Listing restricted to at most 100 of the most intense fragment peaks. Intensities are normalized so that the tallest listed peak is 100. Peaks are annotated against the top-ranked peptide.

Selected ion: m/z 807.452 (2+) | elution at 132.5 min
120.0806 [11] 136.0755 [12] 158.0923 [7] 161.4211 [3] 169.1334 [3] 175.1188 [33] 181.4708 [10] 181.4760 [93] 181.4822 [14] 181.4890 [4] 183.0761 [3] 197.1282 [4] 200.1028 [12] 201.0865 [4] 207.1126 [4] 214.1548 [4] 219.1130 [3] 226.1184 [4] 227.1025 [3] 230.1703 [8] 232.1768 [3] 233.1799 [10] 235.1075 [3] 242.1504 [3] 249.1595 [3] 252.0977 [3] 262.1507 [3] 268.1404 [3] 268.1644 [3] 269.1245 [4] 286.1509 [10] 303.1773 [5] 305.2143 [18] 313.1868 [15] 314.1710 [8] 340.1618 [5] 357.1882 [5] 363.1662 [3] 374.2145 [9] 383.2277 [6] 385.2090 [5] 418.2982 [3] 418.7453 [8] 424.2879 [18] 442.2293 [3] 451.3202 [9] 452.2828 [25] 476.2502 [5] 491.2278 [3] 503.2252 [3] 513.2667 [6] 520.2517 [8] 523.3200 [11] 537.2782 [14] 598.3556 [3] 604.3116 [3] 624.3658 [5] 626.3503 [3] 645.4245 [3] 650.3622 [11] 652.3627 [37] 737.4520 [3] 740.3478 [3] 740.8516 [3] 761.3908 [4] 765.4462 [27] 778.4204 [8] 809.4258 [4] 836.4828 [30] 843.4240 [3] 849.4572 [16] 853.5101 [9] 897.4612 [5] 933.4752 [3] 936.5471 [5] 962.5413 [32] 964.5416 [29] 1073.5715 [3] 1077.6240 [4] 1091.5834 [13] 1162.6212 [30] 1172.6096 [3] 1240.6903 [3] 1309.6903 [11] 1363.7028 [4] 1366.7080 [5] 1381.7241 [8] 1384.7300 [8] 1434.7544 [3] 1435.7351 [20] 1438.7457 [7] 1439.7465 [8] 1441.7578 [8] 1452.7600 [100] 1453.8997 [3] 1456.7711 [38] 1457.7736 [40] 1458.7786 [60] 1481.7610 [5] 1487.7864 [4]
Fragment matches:
| m/z | ion |
|---|---|
| 175.1188 | y1+ +R |
| 303.1773 | y2+ +Q |
| 374.2145 | y3+ +A |
| 537.2782 | y4+ +Y |
| 650.3622 | y5+ +I |
| 778.4204 | y6+ +Q |
| 849.4572 | y7+ +A |
| 962.5413 | y8+ +L |
| 1091.5834 | y9+ +E |
| 1162.6212 | y10+ +A |
| 452.2828 | b1+ +[TMTpro]-F |
| 523.3200 | b2+ +A |
| 652.3627 | b3+ +E |
| 765.4462 | b4+ +L |
| 836.4828 | b5+ +A |
| 964.5416 | b6+ +Q |
| 1077.6240 | b7+ +I |
| 1240.6903 | b8+ +Y |
| 158.0923 | y1-NH3+ |
| 286.1509 | y2-NH3+ |
| 357.1882 | y3-NH3+ |
| 520.2517 | y4-NH3+ |
| 761.3908 | y6-NH3+ |
| 1073.5715 | y9-H2O+ |
| 424.2879 | a1+ |
| 624.3658 | a3+ |
| 737.4520 | a4+ |
| 936.5471 | a6+ |
| 313.1868 | LAQ internal |
| 314.1710 | AEL internal |
| 363.1662 | YAQ internal |
| 385.2090 | AELA internal |
| 442.2293 | ELAQ internal |
| 476.2502 | AQIY internal |
| 120.0806 | imm F |
| 136.0755 | imm Y |
| 305.2143 | cleaved tag |
Best match: [TMTpro]-FAELAQIYAQR (very high)
Chemical formula: C68[13C]7H117N17[15N]2O20
Calculated monoisotopic mass: 1612.8898 Da
Share of listed intensity explained: 44%
Bond coverage: 10 of 10
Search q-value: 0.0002
Measured neutral mass: 1612.889 Da

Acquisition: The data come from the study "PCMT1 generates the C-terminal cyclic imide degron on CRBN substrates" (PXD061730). The study's record names Homo sapiens and Mus musculus. Experimental condition: run type: fraction series; material: hippocampus; tmt channels: wild type and Crbn knockout mice (4 each); fraction: 4. Cleaved with trypsin. Instrument = Orbitrap Eclipse; fragmentation = HCD.